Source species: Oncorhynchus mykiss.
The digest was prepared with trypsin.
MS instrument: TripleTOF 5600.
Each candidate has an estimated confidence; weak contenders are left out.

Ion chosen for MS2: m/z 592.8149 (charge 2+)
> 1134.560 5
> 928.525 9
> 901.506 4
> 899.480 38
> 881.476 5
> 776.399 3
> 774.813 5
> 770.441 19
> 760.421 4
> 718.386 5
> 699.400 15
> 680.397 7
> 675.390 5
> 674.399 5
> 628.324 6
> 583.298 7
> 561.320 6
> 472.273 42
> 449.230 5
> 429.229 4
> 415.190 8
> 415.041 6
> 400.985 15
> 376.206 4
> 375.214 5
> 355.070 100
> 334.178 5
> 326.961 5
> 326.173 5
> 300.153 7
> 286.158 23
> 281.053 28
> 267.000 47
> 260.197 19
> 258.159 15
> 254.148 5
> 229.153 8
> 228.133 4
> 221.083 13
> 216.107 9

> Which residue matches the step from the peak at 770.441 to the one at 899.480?
gap=129.039; residue=glutamate (E); residue mass=129.043

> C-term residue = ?
Residue: lysine (K).

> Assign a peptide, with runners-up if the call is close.
VWEAVQPDLK (90%)

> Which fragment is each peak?
y2 260.197, y4 472.273, y6 699.400, y7 770.441, y8 899.480, b2 286.158, b3 415.190, y5-NH3 583.298, y8-H2O 881.476, a2 258.159, EAV internal 300.153, PDL internal 326.173

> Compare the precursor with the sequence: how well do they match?
-7.1 ppm, based on a calculated m/z of 592.8191.